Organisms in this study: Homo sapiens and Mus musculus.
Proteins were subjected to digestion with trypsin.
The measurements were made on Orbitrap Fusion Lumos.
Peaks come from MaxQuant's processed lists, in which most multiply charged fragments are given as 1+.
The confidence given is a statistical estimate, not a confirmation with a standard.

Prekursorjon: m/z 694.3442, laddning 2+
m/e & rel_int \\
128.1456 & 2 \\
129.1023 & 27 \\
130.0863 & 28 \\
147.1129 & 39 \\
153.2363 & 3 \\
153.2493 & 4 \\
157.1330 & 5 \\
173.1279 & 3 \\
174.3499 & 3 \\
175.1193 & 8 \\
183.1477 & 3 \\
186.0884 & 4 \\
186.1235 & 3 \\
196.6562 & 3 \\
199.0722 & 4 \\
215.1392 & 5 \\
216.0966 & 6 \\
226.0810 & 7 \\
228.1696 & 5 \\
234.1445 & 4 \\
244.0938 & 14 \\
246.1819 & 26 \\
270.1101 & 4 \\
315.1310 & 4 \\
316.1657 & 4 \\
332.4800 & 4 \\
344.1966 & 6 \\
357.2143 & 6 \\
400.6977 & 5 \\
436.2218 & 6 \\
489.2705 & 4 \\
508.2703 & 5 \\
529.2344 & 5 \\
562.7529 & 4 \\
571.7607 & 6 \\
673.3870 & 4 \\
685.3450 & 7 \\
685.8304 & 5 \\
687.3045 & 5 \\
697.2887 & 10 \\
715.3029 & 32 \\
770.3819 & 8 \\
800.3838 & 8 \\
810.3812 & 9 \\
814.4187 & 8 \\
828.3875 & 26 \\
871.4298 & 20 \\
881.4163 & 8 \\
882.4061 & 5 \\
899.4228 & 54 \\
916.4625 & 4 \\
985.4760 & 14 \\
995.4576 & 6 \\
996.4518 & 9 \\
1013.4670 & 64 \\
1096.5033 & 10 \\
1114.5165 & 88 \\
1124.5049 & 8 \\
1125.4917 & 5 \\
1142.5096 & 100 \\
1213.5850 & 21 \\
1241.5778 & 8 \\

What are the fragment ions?
b_10 = 1142.5096; a_10 = 1114.5165; b_9 = 1013.4670; b_8 = 899.4228; y_1 = 147.1129; b_6 = 715.3029; y_1-NH3 = 130.0863; y_1-H2O = 129.1023; y_2 = 246.1819; b_7 = 828.3875; a_11 = 1213.5850; a_8 = 871.4298; a_9 = 985.4760; b_2 = 244.0938; b_6-H2O = 697.2887; b_7-H2O = 810.3812; b_10-H2O = 1124.5049; b_8-H2O = 881.4163; b_11 = 1241.5778; parent-H2O(2+) = 685.3450; b_2-H2O = 226.0810; b_10(2+) = 571.7607; b_9-H2O = 995.4576; a_2 = 216.0966; y_3-H2O = 357.2143; a_6 = 687.3045; y_2-H2O = 228.1696; b_10-NH3 = 1125.4917; b_8-NH3 = 882.4061; parent-NH3(2+) = 685.8304; b_4 = 529.2344; int AN = 186.0884; y_6 = 673.3870; int ANE = 315.1310; y_4 = 489.2705; b_10-H2O(2+) = 562.7529

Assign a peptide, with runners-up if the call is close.
ENERGELANEVK
Probability: 99%